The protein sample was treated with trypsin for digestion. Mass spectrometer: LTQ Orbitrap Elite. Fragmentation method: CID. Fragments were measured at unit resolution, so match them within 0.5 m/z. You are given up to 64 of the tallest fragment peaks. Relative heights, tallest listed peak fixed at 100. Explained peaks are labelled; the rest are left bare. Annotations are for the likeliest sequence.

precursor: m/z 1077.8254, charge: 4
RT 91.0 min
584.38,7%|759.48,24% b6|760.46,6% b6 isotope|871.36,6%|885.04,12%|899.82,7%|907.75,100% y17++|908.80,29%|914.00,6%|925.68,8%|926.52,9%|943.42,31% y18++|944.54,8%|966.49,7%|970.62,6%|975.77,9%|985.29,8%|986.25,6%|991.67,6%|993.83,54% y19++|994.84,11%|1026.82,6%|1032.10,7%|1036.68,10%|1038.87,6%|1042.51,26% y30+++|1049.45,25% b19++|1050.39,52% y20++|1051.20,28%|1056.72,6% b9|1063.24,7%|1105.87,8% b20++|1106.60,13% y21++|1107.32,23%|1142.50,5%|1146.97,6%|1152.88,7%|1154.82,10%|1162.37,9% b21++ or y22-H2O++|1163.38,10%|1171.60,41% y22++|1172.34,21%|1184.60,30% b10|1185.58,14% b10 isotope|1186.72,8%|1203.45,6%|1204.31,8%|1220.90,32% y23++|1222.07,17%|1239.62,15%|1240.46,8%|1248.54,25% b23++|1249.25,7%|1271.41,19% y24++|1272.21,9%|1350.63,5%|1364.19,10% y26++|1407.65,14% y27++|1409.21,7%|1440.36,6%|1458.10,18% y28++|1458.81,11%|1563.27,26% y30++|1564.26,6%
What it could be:
- VDRQPYPLSQPLTSGQTVEIITAPGARPNAAWLNFVVSSK: good, 90%
Mods: none; Theoretical neutral mass: 4307.2703 Da; Error: +0.5 ppm; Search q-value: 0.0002; Observed mass: 4307.272 Da